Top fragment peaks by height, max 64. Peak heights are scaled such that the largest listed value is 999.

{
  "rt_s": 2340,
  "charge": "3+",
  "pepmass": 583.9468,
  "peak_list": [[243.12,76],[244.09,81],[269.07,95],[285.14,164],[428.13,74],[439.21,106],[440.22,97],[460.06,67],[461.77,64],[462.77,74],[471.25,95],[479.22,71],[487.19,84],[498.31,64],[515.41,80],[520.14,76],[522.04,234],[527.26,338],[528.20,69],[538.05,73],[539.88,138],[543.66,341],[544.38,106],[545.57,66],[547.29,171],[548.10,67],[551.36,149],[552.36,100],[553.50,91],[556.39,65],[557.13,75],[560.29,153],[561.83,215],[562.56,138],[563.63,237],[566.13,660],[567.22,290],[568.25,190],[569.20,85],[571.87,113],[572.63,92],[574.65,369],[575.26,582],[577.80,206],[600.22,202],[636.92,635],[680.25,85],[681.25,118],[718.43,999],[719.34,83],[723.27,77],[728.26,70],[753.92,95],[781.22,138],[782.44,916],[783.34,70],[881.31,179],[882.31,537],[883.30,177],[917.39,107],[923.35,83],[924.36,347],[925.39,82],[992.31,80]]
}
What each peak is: 527.26 [y(5)], 515.41 [y(9)++], 543.66 [y(10)++ +G], 636.92 [y(12)++ +DA], 718.43 [y(13)++ +M(+31.99)], 753.92 [y(14)++ +A], 782.44 [y(15)++ +G], 522.04 [y(15)+++], 244.09 [b(3) +ADG], 460.06 [b(5)-H2O], 575.26 [b(6)-H2O], 528.20 [y(5) isotope]
What it could be:
- ADGAM(+31.99)DAGNM(+15.99)LKPALAR	40%
Measured neutral mass: 1748.819 Da

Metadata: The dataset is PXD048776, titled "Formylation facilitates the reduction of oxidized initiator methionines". The sample was obtained from Escherichia coli. Recorded for this sample: method: C18 nanoLC, Orbitrap Fusion Lumos, positive mode, DDA CID. Digest: trypsin. MS/MS fragmentation: CID. Expect fragment mass errors of up to 0.5 m/z.